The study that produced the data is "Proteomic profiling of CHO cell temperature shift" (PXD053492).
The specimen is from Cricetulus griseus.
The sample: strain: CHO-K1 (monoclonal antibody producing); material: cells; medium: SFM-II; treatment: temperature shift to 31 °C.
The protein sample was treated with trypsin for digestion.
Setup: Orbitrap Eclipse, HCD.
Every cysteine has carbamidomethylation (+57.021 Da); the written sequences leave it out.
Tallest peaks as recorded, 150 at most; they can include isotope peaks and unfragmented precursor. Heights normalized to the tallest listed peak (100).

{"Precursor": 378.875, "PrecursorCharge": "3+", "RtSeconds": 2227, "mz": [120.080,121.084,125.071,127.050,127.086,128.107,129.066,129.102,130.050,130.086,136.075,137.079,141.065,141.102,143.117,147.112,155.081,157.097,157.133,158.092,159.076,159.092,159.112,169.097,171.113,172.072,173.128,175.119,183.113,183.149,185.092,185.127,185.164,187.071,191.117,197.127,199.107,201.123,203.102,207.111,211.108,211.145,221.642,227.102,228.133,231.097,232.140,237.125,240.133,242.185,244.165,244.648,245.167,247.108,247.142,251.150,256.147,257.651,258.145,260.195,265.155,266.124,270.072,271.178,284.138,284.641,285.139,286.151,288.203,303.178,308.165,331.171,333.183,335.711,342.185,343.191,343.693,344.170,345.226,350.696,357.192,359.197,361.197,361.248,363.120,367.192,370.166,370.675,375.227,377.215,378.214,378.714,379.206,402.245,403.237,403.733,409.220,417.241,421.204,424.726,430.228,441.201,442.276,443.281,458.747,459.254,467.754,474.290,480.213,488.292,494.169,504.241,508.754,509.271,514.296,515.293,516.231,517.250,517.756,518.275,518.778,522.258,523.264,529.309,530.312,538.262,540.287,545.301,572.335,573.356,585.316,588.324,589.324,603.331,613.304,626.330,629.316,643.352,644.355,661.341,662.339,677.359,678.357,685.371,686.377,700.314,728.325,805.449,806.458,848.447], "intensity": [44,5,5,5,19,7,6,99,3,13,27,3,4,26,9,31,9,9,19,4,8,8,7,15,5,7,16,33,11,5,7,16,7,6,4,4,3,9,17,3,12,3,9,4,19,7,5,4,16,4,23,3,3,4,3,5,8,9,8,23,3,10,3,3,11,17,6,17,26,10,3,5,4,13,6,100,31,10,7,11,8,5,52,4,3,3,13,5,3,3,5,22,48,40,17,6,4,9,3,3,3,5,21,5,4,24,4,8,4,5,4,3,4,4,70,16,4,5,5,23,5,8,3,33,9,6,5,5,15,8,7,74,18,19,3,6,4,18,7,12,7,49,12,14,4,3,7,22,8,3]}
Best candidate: VTEKYPELR - 0.99
Monoisotopic mass: 1133.6081 Da; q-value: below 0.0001; Precursor neutral mass: 1133.603 Da; Order not shown by the fragments: none
Ions assigned: 136.075 imm Y, 137.079 imm Y M+1, 158.092 y1-NH3, 173.128 a2, 175.119 y1, 183.113 b2-H2O, 201.123 b2, 257.651 y4^2, 271.178 y2-NH3, 288.203 y2, 403.237 y6^2, 417.241 y3, 421.204 internal-EKY, 458.747 y7-H2O^2, 467.754 y7^2, 509.271 y8-H2O^2, 514.296 y4, 518.275 y8^2, 518.778 y8^2 M+1, 677.359 y5, 678.357 y5 M+1, 805.449 y6, 806.458 y6 M+1